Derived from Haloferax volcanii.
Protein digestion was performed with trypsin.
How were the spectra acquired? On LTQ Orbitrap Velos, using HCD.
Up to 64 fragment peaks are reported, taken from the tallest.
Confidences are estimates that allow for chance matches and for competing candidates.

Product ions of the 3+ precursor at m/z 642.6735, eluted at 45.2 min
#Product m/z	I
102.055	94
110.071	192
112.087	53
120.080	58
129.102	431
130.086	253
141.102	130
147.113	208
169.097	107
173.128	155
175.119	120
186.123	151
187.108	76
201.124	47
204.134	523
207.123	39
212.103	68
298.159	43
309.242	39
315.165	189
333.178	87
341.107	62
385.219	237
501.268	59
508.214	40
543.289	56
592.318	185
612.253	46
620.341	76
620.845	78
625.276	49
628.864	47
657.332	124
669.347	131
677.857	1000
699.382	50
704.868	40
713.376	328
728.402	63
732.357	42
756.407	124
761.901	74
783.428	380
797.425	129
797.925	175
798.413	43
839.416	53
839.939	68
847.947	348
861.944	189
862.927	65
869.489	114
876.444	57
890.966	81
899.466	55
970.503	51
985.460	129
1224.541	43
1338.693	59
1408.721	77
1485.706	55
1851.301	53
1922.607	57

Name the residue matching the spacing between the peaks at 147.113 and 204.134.
Difference 57.021, in line with glycine (G) (residue mass 57.021).

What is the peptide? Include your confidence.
{"RLDGTNVLVRDDAPAEGK": 0.99}

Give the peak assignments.
E immonium 102.055, R-NH3 immonium 112.087, y1-H2O 129.102, y1-NH3 130.086, internal AP-CO 141.102, y1 147.113, internal AP 169.097, y2-H2O 186.123, y2-NH3 187.108, y2 204.134, y3-H2O 315.165, y3 333.178, b3 385.219, y5 501.268, b5 543.289, b11^2 620.341, b11^2 13C 620.845, b6 657.332, b12-NH3^2 669.347, b12^2 677.857, b13-NH3^2 704.868, b13^2 713.376, a7 728.402, b7 756.407, b14^2 761.901, b15^2 797.425, b15^2 13C 797.925, b16^2 861.944, b8 869.489, y17-H2O^2 876.444, b13-NH3 1408.721

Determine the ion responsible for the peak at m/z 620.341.
The ion observed at m/z 620.341 is b11^2. It represents the first 11 residues (RLDGTNVLVRD), charge 2+.

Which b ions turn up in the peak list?
b3, b5, b6, b7, b8, b11, b12, b13, b14, b15 and b16.

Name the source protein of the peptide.
Dihydroxyacetone kinase subunit DhaK (dhaK, A0A8T5CY34), residues 28 to 45.